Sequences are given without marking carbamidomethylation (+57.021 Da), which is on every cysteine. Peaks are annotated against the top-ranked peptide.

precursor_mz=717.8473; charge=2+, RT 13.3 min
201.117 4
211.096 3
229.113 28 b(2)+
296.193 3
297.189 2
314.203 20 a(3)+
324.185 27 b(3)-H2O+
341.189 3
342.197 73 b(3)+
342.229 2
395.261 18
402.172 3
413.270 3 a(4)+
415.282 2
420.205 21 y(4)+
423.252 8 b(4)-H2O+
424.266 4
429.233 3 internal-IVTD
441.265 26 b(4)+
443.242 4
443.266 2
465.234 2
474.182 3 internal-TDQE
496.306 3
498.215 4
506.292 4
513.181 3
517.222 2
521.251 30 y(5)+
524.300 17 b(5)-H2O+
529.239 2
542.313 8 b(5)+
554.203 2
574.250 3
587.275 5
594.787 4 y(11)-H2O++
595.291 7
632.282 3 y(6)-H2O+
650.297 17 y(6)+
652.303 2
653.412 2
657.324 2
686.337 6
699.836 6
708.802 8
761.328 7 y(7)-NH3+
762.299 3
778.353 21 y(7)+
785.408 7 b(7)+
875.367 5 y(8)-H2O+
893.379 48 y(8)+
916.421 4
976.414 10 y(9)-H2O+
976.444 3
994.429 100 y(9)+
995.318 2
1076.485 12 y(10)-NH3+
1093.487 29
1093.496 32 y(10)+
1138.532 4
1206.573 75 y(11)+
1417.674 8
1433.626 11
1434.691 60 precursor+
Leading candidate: EVIVTDQETGESK - 99%
PTMs: none | Chemical formula: C59H99N15O26 | Calculated monoisotopic mass: 1433.6886 Da | Precursor mass error: -5.9 ppm | Matched intensity: 79% | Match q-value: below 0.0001

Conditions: enzyme=trypsin.